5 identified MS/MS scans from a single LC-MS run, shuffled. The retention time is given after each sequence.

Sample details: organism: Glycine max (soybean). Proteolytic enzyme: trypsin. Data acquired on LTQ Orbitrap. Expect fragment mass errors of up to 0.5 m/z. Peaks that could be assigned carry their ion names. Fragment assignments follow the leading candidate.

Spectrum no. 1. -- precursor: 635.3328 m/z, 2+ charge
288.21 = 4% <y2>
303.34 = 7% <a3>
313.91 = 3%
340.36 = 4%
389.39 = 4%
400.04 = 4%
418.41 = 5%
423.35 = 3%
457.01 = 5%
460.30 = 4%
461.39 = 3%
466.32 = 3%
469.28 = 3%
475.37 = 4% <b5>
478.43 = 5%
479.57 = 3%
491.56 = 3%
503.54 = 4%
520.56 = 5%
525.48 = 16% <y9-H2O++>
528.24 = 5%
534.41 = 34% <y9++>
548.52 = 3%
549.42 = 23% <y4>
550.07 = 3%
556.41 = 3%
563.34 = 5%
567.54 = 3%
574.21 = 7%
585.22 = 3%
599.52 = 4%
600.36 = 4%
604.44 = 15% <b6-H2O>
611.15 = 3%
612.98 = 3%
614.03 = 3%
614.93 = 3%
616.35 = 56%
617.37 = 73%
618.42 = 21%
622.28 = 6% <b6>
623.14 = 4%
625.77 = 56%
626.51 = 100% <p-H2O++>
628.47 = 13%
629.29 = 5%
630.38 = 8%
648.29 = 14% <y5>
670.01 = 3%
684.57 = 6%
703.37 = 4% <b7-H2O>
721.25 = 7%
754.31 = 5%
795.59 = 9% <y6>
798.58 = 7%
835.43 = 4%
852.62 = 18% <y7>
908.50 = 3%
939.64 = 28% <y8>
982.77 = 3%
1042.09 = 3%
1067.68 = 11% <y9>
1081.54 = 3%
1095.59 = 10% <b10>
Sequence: TTQSGFVNFIR
Confidence in the match: 0.99
Retention time: 39.7 min

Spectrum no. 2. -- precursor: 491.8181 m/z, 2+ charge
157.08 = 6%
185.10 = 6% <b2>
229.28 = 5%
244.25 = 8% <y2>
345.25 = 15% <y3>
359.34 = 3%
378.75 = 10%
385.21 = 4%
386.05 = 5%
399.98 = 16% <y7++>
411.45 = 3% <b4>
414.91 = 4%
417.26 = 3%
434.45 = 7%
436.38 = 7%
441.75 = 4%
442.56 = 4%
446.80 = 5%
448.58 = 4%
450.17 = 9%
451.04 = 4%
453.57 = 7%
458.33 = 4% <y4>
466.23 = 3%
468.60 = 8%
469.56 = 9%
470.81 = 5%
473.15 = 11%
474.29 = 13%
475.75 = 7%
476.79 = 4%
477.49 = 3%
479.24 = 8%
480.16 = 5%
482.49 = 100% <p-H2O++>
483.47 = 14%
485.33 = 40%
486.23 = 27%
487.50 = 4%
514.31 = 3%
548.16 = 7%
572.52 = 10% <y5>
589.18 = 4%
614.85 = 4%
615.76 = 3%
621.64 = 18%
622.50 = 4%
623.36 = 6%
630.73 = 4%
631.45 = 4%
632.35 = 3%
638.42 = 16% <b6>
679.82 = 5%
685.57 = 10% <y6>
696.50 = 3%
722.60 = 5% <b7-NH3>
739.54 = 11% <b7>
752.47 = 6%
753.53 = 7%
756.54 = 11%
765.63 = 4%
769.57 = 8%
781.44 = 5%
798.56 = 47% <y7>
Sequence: AILINLTPK
Confidence in the match: 0.99
Retention time: 40.1 min

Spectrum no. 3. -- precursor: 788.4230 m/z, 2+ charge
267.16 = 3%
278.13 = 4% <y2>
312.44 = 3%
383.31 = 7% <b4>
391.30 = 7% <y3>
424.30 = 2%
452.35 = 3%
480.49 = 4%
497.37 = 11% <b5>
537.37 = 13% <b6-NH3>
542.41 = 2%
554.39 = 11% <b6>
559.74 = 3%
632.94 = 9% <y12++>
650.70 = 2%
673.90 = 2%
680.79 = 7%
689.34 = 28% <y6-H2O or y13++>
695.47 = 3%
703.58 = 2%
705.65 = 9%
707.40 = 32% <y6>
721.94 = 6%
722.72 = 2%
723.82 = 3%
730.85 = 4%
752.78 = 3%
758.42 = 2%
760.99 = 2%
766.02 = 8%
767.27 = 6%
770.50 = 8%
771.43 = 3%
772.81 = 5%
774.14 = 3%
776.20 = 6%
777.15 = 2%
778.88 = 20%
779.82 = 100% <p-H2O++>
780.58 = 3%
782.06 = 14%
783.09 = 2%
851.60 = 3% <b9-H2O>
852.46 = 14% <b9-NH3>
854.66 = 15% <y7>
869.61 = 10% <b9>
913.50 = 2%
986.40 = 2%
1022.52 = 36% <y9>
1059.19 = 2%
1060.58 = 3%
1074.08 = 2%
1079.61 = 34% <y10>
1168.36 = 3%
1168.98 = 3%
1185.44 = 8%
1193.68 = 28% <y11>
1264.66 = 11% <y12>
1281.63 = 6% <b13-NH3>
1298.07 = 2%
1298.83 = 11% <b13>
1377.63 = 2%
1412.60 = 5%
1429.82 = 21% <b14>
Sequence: VVIANGPAFGC[Carbamidomethyl]VLMK
Confidence in the match: 0.99
Retention time: 47.2 min

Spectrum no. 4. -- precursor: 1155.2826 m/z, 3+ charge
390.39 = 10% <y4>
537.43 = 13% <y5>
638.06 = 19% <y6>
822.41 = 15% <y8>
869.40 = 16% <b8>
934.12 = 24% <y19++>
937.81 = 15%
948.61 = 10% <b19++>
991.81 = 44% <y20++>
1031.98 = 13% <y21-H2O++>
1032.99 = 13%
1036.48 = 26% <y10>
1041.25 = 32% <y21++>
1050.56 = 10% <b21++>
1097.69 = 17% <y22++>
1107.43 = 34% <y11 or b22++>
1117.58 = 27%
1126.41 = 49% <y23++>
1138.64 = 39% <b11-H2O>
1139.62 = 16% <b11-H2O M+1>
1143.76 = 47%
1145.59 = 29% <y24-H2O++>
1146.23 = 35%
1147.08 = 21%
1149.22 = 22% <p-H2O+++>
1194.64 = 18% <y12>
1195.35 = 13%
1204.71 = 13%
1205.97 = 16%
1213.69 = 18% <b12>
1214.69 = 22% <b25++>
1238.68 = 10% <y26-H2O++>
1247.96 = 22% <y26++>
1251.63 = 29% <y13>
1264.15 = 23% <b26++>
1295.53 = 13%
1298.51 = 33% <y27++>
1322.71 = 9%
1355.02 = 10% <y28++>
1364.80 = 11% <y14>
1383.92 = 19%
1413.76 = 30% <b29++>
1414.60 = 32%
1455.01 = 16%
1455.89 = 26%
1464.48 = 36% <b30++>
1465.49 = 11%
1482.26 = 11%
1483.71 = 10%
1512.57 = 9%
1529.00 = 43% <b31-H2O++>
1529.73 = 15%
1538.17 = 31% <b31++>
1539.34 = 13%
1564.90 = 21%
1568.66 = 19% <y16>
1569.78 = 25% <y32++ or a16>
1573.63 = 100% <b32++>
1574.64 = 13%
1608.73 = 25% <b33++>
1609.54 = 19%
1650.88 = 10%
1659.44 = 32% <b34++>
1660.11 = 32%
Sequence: NVLDINSITSVGGIVDQGLGFIGSAVDALTFAATK
Confidence in the match: 0.99
Retention time: 104.4 min

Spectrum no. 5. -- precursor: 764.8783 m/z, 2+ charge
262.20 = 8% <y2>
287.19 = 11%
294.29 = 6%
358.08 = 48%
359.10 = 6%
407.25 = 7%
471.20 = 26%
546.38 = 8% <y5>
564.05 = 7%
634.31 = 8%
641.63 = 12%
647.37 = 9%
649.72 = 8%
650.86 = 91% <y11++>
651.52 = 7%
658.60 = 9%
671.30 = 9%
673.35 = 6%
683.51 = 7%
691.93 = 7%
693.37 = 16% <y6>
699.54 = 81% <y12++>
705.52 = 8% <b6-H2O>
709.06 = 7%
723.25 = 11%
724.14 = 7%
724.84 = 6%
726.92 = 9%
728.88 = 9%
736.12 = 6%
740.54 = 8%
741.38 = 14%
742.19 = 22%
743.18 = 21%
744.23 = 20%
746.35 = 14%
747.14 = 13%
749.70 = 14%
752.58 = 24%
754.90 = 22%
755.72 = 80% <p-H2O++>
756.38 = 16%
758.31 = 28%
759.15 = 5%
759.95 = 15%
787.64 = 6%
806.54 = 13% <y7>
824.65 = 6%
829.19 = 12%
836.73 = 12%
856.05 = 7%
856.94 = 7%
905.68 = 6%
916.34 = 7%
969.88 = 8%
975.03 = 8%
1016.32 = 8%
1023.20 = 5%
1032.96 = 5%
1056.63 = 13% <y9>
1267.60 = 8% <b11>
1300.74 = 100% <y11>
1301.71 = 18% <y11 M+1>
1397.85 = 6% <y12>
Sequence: MPPFSYLFNGIDK
Confidence in the match: 0.99
Retention time: 61.4 min